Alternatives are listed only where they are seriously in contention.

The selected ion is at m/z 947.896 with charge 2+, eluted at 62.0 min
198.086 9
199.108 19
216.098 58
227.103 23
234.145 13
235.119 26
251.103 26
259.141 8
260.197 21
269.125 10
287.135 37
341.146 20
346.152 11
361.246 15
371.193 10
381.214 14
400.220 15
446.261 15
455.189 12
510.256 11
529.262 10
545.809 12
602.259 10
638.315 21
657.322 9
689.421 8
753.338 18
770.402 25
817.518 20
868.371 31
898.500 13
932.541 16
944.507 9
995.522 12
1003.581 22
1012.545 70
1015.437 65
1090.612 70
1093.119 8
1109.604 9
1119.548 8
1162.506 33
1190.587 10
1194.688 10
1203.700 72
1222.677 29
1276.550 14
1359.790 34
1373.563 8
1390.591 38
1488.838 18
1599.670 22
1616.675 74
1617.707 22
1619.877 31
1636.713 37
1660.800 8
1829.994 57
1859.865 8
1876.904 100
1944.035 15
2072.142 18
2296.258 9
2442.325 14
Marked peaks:
m/z 234.145: y2+ +SK
m/z 381.214: y3+ +F
m/z 510.256: y4+ +E
m/z 638.315: y5+ +Q
m/z 753.338: y6+ +D
m/z 868.371: y7+ +D
m/z 1015.437: y8+ +F
m/z 1162.506: y9+ +F
m/z 1276.550: y10+ +N
m/z 1390.591: y11+ +N
m/z 1616.675: y13+ +PE
m/z 1373.563: y11-NH3+
m/z 1599.670: y13-NH3+
m/z 251.103: a2+
m/z 341.146: PEN internal
m/z 455.189: PENN internal
m/z 602.259: PENNF internal
Hits:
1. DYPENNFFDDQEFSK, 0.99
Molecular formula: C85H111N19O31 | Theoretical neutral mass: 1893.7693 Da | Backbone bonds with an ion: 11 of 14 | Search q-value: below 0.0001 | Protein: Diguanylate cyclase (GGDEF) domain protein (FUT82_10850, A0A0B7GT23) | Position in protein: 248-262 | Neutral mass: 1893.777 Da | Order taken from the database: D1-Y2, P3-E4, S14-K15
Likely interfering peptide: NTAIEQLKNPIMEGVLSADKNTITIK/3 at m/z 947.85, with b2+ 216.098, y2+ 260.197, b3+ 287.135, y3+ 361.246, b4+ 400.220, b5+ 529.262, b6+ 657.322, y6+ 689.421, b7+ 770.402, y7+ 817.518, b8+ 898.500, y8+ 932.541, y9+ 1003.581, b9+ 1012.545, y10+ 1090.612, y11+ 1203.700, b11+ 1222.677, y13+ 1359.790, y15+ 1619.877, y17+ 1829.994, y19+ 2072.142, y22+ 2442.325

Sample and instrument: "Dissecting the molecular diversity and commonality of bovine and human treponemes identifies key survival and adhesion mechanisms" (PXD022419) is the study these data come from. Sample details: organism: Treponema phagedenis; material: cell pellet. Digestion was done with trypsin. The instrument was Q Exactive.